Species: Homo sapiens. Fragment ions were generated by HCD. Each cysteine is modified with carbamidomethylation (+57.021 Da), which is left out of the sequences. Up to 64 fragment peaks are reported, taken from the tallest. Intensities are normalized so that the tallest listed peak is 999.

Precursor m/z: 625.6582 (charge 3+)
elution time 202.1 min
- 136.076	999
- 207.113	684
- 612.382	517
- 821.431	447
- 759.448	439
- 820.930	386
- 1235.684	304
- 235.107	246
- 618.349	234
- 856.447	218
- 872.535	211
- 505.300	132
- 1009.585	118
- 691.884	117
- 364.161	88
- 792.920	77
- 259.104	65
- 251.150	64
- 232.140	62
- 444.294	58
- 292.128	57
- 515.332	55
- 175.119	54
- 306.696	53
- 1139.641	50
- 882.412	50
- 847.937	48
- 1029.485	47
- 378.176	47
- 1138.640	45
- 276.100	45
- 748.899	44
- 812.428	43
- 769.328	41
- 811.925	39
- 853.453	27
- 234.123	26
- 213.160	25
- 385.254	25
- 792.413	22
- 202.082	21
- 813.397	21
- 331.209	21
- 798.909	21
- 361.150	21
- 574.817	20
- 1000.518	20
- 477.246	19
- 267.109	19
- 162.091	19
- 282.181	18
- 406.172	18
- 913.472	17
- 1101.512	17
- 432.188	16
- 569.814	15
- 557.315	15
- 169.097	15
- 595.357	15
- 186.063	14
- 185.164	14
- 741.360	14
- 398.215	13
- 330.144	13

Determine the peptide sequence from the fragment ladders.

Precursor at m/z 625.6582 and 3+, hence neutral mass 1873.953 Da.

y series, read from the C-terminus, starting from water plus a proton (19.018):
y1 175.119: +156.101 = R
y2 232.140: +57.021 = G
y3 331.209: +99.069 = V
y4 444.294: +113.085 = L/I
y5 515.332: +71.038 = A
y6 612.382: +97.050 = P
y7 759.448: +147.066 = F
y8 872.535: +113.087 = L/I
y9 1009.585: +137.050 = H
y10 1138.640: +129.055 = E
y11 1235.684: +97.044 = P
What is left from the last y ion to MH+: 639.28 = a gap, left open

Series: b; read from: N-terminus; start: a proton (1.007):
b2 235.107: +234.100 = a gap that may be A + Y, or F + S, or H + P (this step gives no order)
b3 292.128: +57.021 = G

The complement of y 1235.684 lies 348.16 from b 292.128: a gap, left open

What the steps support is [234.100]G[348.16]PEHLFPALVGR; they leave the rest open. L stands for leucine or isoleucine, which have the same mass.

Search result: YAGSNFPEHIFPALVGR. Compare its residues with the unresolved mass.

The gap of 234.100 is YA, calculated 234.100.
The gap of 348.16 is SNF, calculated 348.143.
Calculated mass 1873.948 Da; observed 1873.953 Da.

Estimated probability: 0.99
Marked peaks: y1 175.119, y2 232.140, y3 331.209, y4 444.294, y5 515.332, y6 612.382, y6²⁺ 306.696, y7 759.448, y8 872.535, y9 1009.585, y9²⁺ 505.300, y10 1138.640, y10²⁺ 569.814, y11 1235.684, y11²⁺ 618.349, y12²⁺ 691.884, y13²⁺ 748.899, y14²⁺ 792.413, y15²⁺ 820.930, y16²⁺ 856.447, b2 235.107, b3 292.128, y6-NH3 595.357, y15-H2O²⁺ 811.925, y15-NH3²⁺ 812.428, y16-NH3²⁺ 847.937, b4-H2O 361.150, b15-H2O²⁺ 813.397, a2 207.113, internal PA 169.097, internal LV-CO 185.164, internal SN 202.082, internal LV 213.160, internal HI 251.150, internal GSN 259.104, internal EH 267.109, internal PAL 282.181, internal PEH 364.161, internal HIF 398.215, internal GSNF 406.172, internal PEHI 477.246, Imm-Y 136.076, y15²⁺ 13C 821.431, y10 13C 1139.641